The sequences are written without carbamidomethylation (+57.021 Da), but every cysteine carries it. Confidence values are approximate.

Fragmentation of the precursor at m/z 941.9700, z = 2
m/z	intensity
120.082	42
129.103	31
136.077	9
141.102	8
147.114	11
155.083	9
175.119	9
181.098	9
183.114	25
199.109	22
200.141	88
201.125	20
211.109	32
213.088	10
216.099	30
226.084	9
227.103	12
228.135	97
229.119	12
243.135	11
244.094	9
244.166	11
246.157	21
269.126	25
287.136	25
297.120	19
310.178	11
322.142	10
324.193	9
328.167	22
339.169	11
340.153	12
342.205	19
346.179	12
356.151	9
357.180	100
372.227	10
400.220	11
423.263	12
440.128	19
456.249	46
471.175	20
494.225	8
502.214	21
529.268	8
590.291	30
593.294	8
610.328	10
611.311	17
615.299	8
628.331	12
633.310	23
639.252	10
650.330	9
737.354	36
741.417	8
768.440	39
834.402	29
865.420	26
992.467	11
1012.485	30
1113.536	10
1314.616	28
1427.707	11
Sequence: NIEVLSNTFQFTNEAR
Confidence: high
PTMs: none | Elemental formula: C82H127N23O28 | Calculated monoisotopic mass: 1881.9221 Da | Precursor mass error: +1.8 ppm | Explained intensity: 58% | Backbone bonds with an ion: 11 of 15 | Source protein: Cold shock domain-containing protein E1 (CSDE1, O75534) | Species: Homo sapiens | Precursor neutral mass: 1881.925 Da
What each peak is: 120.08 [immonium F], 175.12 [y1+], 183.11 [internal LS-H2O], 200.14 [a2+], 201.13 [internal LS], 211.11 [b2-NH3+], 216.10 [internal NT], 226.08 [internal NE-H2O], 228.14 [b2+], 229.12 [internal EV], 243.14 [internal IE], 244.09 [internal NE], 246.16 [y2+], 324.19 [internal IEV-H2O], 339.17 [b3-H2O+], 340.15 [b3-NH3+], 342.21 [internal IEV], 357.18 [b3+], 456.25 [b4+], 590.29 [y5+], 737.35 [y6+], 865.42 [y7+], 1012.49 [y8+], 1113.54 [y9+], 1314.62 [y11+], 1427.71 [y12+]

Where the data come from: Sample origin: Homo sapiens. Fragmentation = HCD.